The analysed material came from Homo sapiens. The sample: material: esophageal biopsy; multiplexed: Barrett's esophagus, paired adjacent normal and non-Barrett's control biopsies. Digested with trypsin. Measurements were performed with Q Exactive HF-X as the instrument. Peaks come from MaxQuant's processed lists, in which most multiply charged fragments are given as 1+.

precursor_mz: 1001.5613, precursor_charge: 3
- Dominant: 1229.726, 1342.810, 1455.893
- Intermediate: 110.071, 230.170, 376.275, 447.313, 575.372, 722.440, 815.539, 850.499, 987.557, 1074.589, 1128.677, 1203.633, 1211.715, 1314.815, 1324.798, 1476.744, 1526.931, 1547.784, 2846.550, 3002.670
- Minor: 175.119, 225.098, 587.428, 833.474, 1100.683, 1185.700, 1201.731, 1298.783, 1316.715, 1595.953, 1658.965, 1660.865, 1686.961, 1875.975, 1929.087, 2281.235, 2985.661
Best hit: [TMT6plex]-K[TMT6plex]IDGQQTIIAC[Carbamidomethyl]IESHQFQAK[TMT6plex]
Match confidence: 99%
Mods: a TMT 6/10/11-plex tag on the N-terminus, a TMT 6/10/11-plex tag on K1, carbamidomethylation on C11 and a TMT 6/10/11-plex tag on K20
Calculated monoisotopic mass: 3001.6628 Da
Precursor mass error: -0.2 ppm
Share of listed intensity explained: 92%
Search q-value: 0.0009
Measured neutral mass: 3001.662 Da
Stretches of unproven order: I2-D3, G4-Q6
Fragment matches: immonium H at 110.07, internal SH at 225.10, cleaved tag at 230.17, y1 at 376.28, y2 at 447.31, y3 at 575.37, b1 at 587.43, y4 at 722.44, b3 at 815.54, y5-NH3 at 833.47, y5 at 850.50, y6 at 987.56, y7 at 1074.59, a6 at 1100.68, b6 at 1128.68, a7 at 1201.73, y8 at 1203.63, b7-H2O at 1211.72, b7 at 1229.73, a8 at 1314.82, y9 at 1316.72, b8-H2O at 1324.80, b8 at 1342.81, b9 at 1455.89, y10 at 1476.74, b10 at 1526.93, y11 at 1547.78, a11 at 1658.97, y12 at 1660.87, b11 at 1686.96, b13 at 1929.09, b16 at 2281.24, precursor at 3002.67